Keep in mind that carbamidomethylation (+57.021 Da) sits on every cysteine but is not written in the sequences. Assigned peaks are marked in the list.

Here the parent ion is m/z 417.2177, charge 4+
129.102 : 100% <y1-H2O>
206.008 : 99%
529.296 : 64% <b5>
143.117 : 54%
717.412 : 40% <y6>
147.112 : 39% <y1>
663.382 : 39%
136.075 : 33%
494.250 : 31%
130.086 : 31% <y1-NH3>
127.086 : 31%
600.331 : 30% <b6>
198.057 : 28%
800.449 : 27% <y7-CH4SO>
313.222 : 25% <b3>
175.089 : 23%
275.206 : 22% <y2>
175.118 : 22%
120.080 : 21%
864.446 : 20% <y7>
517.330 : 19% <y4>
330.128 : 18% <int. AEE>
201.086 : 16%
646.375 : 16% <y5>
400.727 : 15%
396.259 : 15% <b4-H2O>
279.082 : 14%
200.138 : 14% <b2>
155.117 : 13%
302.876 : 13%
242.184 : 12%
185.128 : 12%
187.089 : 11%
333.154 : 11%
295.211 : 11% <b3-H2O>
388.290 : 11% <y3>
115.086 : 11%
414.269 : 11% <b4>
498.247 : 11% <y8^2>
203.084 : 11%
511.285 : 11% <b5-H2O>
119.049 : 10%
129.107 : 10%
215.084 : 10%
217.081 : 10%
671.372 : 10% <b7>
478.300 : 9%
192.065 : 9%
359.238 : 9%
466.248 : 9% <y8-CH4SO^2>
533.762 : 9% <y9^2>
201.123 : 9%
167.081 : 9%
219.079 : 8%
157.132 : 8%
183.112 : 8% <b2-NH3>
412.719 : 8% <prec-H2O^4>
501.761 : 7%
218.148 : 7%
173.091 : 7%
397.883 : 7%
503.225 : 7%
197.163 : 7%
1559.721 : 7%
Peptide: KAITDAAMM(+15.99)AEELKK
Conf.: 95%
Mods: oxidation on M9 | Chemical formula: C70H124N18O24S2 | Theoretical neutral mass: 1664.8477 Da | Share of listed intensity explained: 46% | Bonds covered: 13 of 14 | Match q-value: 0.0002

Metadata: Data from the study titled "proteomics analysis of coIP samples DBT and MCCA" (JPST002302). This sample is of Mus musculus origin. Co-immunoprecipitation proteomics from mouse hearts to examine interaction partners of BCKDH complex component DBT and of MCCA in wild type versus mitolnc-deficient mice. Specific antibody pull-downs are compared with IgG control pull-downs, with three biological replicates per group, each analysed as several runs. Sample conditions: genotype: wild type; treatment: anti-DBT antibody pull-down. The digesting enzyme was trypsin. Acquisition: HCD on Q Exactive.